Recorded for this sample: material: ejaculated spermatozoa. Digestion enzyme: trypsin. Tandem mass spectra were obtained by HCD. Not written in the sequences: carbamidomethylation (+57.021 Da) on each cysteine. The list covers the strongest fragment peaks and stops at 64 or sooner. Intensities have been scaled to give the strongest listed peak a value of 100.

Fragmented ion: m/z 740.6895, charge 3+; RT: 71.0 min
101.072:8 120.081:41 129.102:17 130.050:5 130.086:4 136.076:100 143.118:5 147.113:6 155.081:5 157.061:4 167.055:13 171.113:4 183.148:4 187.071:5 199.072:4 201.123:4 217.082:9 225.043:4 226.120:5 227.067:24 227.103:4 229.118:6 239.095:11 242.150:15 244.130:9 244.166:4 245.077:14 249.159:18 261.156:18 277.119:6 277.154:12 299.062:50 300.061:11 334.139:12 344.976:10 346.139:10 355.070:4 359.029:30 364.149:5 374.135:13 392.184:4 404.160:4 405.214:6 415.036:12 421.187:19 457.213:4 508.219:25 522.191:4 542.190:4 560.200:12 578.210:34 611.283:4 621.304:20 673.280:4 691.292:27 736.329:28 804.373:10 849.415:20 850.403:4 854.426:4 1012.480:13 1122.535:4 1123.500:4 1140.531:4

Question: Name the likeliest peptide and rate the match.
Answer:
1. [Acetyl]-DSFEGLLYLQYLDLSCNK | 99%

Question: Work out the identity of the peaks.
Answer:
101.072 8 imm. Q
120.081 41 imm. F
129.102 17 y1-H2O
130.050 5 a1
130.086 4 y1-NH3
136.076 100 imm. Y
143.118 5 internal-GL-CO
147.113 6 y1
155.081 5 unknown
157.061 4 unknown
167.055 13 unknown
171.113 4 internal-GL
183.148 4 unknown
187.071 5 internal-EG
199.072 4 unknown
201.123 4 internal-LS
217.082 9 a2
225.043 4 unknown
226.120 5 unknown
227.067 24 b2-H2O
227.103 4 unknown
229.118 6 internal-LD
239.095 11 unknown
242.150 15 internal-LQ
244.130 9 y2-NH3
244.166 4 unknown
245.077 14 b2
249.159 18 internal-LY-CO
261.156 18 y2
277.119 6 internal-FE
277.154 12 internal-LY
299.062 50 unknown
300.061 11 unknown
334.139 12 internal-FEG
344.976 10 unknown
346.139 10 unknown
355.070 4 unknown
359.029 30 unknown
364.149 5 a3
374.135 13 b3-H2O
392.184 4 internal-YLD
404.160 4 y3-NH3
405.214 6 internal-YLQ
415.036 12 unknown
421.187 19 y3
457.213 4 unknown
508.219 25 y4
522.191 4 unknown
542.190 4 unknown
560.200 12 b5-H2O
578.210 34 b5
611.283 4 unknown
621.304 20 y5
673.280 4 b6-H2O
691.292 27 b6
736.329 28 y6
804.373 10 b7
849.415 20 y7
850.403 4 unknown
854.426 4 unknown
1012.480 13 y8
1122.535 4 y9-H2O
1123.500 4 y9-NH3
1140.531 4 y9

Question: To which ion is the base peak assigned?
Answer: The ion imm. Y accounts for m/z 136.076: the immonium ion of tyrosine.

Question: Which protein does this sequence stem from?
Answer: Leucine-rich repeat-containing protein 37B (LRRC37B, Q96QE4), residues 597 to 614.

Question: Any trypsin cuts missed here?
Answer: Missed sites: 0.

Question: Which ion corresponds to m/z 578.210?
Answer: The peak at m/z 578.210 belongs to b5, i.e. the first 5 residues (DSFEG), charge 1+.